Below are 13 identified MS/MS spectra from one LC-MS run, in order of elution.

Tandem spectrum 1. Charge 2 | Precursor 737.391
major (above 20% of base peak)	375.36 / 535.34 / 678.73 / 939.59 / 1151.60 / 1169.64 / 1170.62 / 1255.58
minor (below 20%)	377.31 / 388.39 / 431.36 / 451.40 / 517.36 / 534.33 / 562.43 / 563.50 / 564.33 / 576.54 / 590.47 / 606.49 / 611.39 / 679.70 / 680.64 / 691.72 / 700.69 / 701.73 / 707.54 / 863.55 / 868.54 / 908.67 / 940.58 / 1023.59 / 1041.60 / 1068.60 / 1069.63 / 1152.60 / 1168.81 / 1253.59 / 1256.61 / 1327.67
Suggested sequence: (+304.21)-TEAEQC(+57.02)K(+304.21) (0.95)
Intensity explained: 28%
Identified fragments:
451.40,y1
517.36,b2-H2O
535.34,b2
606.49,b3
611.39,y2
863.55,b5
868.54,y4
939.59,y5
940.58,y5 M+1
1023.59,b6
1068.60,y6
1069.63,y6 M+1

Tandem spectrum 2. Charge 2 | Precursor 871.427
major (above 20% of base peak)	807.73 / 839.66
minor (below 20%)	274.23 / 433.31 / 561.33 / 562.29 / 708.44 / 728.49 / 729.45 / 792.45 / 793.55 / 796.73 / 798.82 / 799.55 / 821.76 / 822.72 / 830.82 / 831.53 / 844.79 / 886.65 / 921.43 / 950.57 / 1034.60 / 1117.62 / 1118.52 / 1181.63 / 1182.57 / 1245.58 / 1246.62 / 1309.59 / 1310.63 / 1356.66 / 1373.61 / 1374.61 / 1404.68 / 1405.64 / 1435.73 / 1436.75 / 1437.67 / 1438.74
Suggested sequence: (+304.21)-QQM(+15.99)LENQM(+15.99)EVR (0.90)
Intensity explained: 10%
Identified fragments:
274.23,y2
433.31,b1
561.33,b2
708.44,b3
792.45,y6
950.57,b5
1181.63,y9
1182.57,y9 M+1
1309.59,y10
1310.63,y10 M+1

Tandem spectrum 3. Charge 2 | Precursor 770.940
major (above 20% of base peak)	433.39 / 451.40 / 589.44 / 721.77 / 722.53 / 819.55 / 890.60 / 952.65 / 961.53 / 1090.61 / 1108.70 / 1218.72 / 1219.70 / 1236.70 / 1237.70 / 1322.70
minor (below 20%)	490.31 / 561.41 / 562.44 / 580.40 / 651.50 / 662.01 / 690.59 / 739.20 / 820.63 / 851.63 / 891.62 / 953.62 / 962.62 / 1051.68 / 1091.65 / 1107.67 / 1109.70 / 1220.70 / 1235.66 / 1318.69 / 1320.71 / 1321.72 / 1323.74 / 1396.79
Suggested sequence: (+304.21)-QGVTEAAEK(+304.21) (0.99)
Intensity explained: 53%
Identified fragments:
433.39,b1
451.40,y1
490.31,b2
561.41,a3
580.40,y2
589.44,b3
651.50,y3
690.59,b4
722.53,y4
819.55,b5
820.63,b5 M+1
851.63,y5
890.60,b6
891.62,b6 M+1
952.65,y6
953.62,y6 M+1
961.53,b7
962.62,b7 M+1
1051.68,y7
1090.61,b8
1108.70,y8
1109.70,y8 M+1

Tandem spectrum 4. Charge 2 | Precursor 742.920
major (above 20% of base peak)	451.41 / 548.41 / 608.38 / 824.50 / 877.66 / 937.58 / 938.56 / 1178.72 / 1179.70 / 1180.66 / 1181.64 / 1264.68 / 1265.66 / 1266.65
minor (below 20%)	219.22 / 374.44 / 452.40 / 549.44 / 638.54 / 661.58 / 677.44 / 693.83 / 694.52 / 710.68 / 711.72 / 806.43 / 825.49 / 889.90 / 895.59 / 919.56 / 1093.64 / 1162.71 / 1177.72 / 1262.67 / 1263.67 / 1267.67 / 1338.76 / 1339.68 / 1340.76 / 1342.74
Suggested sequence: (+304.21)-SSESELPK(+304.21) (0.99)
Intensity explained: 43%
Identified fragments:
451.41,y1 or a2
548.41,y2
549.44,y2 M+1
608.38,b3
661.58,y3
677.44,b4-H2O
806.43,b5-H2O
824.50,b5
825.49,b5 M+1
877.66,y5
919.56,b6-H2O
937.58,b6
938.56,b6 M+1
1093.64,y7

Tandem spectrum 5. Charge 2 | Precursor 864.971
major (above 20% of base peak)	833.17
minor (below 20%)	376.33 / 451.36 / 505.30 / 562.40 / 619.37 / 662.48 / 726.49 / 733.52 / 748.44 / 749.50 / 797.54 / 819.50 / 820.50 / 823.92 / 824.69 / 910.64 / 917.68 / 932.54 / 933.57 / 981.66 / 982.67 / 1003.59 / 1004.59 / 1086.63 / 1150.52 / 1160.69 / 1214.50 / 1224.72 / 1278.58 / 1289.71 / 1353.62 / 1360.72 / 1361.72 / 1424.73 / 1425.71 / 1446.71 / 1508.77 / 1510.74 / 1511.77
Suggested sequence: (+304.21)-AENEALAM(+15.99)QK(+304.21) (0.99)
Intensity explained: 37%
Identified fragments:
376.33,b1
451.36,y1
505.30,b2
562.40,y2-NH3
619.37,b3
726.49,y3
748.44,b4
749.50,b4 M+1
797.54,y4
819.50,b5
820.50,b5 M+1
910.64,y5
932.54,b6
933.57,b6 M+1
981.66,y6
982.67,y6 M+1
1003.59,b7
1004.59,b7 M+1
1150.52,b8
1224.72,y8
1278.58,b9
1353.62,y9

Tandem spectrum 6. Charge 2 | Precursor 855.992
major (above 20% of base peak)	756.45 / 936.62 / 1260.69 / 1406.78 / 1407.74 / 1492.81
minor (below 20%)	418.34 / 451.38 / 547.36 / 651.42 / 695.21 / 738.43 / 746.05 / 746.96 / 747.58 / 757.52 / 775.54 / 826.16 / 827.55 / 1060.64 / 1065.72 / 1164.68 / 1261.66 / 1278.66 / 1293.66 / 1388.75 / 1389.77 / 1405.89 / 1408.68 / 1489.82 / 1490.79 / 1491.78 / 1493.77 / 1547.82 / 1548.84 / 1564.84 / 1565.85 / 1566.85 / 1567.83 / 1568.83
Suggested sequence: (+304.21)-LEVEREAEK(+304.21) (0.99)
Intensity explained: 29%
Identified fragments:
418.34,b1
451.38,y1
547.36,b2
651.42,y3
775.54,b4
936.62,y5
1060.64,b6
1065.72,y6
1164.68,y7
1260.69,b8
1261.66,b8 M+1
1293.66,y8

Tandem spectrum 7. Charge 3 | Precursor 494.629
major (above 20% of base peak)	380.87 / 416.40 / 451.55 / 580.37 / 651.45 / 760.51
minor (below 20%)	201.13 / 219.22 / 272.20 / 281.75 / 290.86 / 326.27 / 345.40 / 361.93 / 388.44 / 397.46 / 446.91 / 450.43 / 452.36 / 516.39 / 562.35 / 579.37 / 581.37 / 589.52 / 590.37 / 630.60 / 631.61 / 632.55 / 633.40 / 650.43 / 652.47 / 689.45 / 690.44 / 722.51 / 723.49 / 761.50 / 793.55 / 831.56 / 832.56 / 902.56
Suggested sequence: (+304.21)-EGVVAAAEK(+304.21) (0.99)
Intensity explained: 81%
Identified fragments:
290.86,y2++
326.27,y3++
345.40,b4++
361.93,y4++
380.87,b5++
397.46,y5++
416.40,b6++
446.91,y6++
451.55,y1 or b7++
580.37,y2
581.37,y2 M+1
590.37,b3
651.45,y3
652.47,y3 M+1
689.45,b4
690.44,b4 M+1
722.51,y4
723.49,y4 M+1
760.51,b5
761.50,b5 M+1
793.55,y5
831.56,b6
832.56,b6 M+1
902.56,b7

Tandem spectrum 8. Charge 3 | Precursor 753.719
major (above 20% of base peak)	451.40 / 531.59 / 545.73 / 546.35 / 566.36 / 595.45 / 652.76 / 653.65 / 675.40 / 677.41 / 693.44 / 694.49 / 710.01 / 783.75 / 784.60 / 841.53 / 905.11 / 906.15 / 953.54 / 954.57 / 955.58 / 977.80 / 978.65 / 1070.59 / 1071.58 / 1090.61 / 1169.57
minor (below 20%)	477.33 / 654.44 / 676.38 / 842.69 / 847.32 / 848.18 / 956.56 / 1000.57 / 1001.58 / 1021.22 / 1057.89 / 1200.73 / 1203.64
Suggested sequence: (+304.21)-TASEPYHVDNFQDK(+304.21) (0.99)
Intensity explained: 70%
Identified fragments:
451.40,y1
477.33,b2
545.73,b7++
566.36,y2
595.45,b8++
652.76,b9++
675.40,b4-H2O
677.41,y3-NH3
693.44,b4
694.49,y3
710.01,b10++
783.75,b11++ or y10++
841.53,y4
842.69,y4 M+1
847.32,b12++
905.11,b13++
953.54,b6
954.57,b6 M+1
955.58,y5
956.56,y5 M+1
1070.59,y6
1071.58,y6 M+1
1090.61,b7
1169.57,y7

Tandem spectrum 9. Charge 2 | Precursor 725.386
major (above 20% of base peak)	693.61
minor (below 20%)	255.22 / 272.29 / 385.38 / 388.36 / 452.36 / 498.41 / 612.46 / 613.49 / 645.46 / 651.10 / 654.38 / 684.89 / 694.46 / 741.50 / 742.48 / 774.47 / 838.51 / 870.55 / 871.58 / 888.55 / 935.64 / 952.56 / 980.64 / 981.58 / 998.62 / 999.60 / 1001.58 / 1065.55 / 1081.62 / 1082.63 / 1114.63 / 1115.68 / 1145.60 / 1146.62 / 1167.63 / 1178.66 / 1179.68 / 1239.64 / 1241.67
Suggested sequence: (+304.21)-M(+15.99)QEENLIPR (0.90)
Intensity explained: 20%
Identified fragments:
272.29,y2
452.36,b1
612.46,y5
613.49,y5 M+1
741.50,y6
742.48,y6 M+1
838.51,b4
870.55,y7
871.58,y7 M+1
952.56,b5
998.62,y8
999.60,y8 M+1
1065.55,b6
1178.66,b7
1179.68,b7 M+1

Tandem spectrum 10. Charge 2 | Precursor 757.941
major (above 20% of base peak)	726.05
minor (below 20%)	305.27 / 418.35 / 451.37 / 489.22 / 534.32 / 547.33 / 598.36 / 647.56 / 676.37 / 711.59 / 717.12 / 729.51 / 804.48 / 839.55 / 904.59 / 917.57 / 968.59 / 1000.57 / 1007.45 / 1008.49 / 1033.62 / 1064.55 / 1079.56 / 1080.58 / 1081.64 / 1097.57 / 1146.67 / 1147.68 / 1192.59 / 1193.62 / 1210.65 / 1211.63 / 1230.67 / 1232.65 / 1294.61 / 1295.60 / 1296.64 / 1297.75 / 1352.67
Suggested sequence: (+304.21)-LEEQLM(+15.99)K(+304.21) (0.99)
Intensity explained: 25%
Identified fragments:
418.35,b1
451.37,y1
547.33,b2
598.36,y2
676.37,b3
711.59,y3
804.48,b4
839.55,y4
917.57,b5
968.59,y5
1064.55,b6
1079.56,y6-H2O
1097.57,y6

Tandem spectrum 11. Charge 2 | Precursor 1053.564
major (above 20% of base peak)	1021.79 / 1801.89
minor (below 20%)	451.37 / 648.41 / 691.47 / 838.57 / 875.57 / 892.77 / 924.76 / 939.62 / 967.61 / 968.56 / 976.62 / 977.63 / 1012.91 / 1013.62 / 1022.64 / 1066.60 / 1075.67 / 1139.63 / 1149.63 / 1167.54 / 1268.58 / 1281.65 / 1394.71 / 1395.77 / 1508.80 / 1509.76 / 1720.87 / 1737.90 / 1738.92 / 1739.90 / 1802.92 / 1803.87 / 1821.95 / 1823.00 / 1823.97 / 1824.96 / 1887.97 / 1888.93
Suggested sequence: (+42.01)-SEK(+304.21)FEVTNLNM(+15.99)K(+304.21) (0.99)
Intensity explained: 22%
Identified fragments:
451.37,y1
691.47,b3
838.57,b4
924.76,y10++
967.61,b5
968.56,b5 M+1
1066.60,b6
1149.63,b7-H2O
1167.54,b7
1268.58,y8
1281.65,b8
1394.71,b9
1395.77,b9 M+1
1508.80,b10
1509.76,b10 M+1

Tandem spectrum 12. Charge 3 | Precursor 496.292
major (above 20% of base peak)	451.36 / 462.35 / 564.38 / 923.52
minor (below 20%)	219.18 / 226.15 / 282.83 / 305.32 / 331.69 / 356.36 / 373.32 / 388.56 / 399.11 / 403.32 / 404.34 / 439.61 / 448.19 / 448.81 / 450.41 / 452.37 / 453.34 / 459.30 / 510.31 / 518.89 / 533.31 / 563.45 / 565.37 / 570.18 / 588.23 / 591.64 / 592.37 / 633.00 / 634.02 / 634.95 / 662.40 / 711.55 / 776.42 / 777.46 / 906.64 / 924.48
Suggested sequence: (+304.21)-VEENFLK(+304.21) (0.99)
Intensity explained: 85%
Identified fragments:
282.83,y2++
404.34,b1
451.36,y1
452.37,y1 M+1
462.35,b5++
518.89,b6++
533.31,b2
564.38,y2
565.37,y2 M+1
662.40,b3
711.55,y3
776.42,b4
777.46,b4 M+1
923.52,b5
924.48,b5 M+1

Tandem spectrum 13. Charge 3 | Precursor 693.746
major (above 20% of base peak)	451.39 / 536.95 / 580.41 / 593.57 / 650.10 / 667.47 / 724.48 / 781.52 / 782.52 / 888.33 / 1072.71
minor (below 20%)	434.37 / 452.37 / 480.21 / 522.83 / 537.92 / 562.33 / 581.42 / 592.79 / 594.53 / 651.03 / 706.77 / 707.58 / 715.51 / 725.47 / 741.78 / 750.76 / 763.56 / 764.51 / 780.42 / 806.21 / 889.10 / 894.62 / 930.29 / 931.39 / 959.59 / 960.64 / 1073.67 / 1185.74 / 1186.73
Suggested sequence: (+304.21)-EAPLPFILLGGSEK(+304.21) (0.99)
Intensity explained: 82%
Identified fragments:
451.39,y1
452.37,y1 M+1
536.95,b7++
562.33,y2-H2O
580.41,y2
581.42,y2 M+1
593.57,b8++
650.10,b9++
667.47,y3
715.51,b4
724.48,y4
725.47,y4 M+1
750.76,b12++
763.56,y5-H2O
781.52,y5
782.52,y5 M+1
806.21,b13-H2O++
894.62,y6
959.59,b6
960.64,b6 M+1
1072.71,b7
1073.67,b7 M+1
1185.74,b8
1186.73,b8 M+1

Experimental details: The sample material stems from Rattus rattus. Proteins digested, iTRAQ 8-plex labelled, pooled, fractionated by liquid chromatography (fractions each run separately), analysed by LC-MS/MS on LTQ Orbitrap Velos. Sample details: material: INS-1E insulinoma cells; strain: INS-1E. Proteolysis was carried out with trypsin. The fragmentation method was CID, and the measurements were made on LTQ Orbitrap Velos. The fragment scans are low resolution (about ±0.5 m/z).